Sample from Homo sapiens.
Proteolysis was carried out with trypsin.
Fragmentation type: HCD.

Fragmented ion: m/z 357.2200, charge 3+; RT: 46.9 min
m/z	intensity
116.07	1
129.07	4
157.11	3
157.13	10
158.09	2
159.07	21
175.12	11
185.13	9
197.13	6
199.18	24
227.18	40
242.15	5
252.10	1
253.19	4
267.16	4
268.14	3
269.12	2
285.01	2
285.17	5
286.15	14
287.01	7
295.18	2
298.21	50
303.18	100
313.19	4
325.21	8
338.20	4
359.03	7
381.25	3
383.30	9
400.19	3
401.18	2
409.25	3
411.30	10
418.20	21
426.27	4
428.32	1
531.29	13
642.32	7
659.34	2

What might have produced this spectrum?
{"LLALQLDQR": "90%"}

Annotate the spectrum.
157.11  y1-H2O
157.13  internal-LA-CO
158.09  y1-NH3
175.12  y1
185.13  internal-LA
199.18  a2
227.18  b2
242.15  internal-LQ
285.17  y2-H2O
286.15  y2-NH3
298.21  b3
303.18  y2
313.19  internal-ALQ
383.30  a4
400.19  y3-H2O
401.18  y3-NH3
411.30  b4
418.20  y3
426.27  internal-LALQ
531.29  y4
642.32  y5-NH3
659.34  y5

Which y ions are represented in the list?
y1, y2, y3, y4 and y5.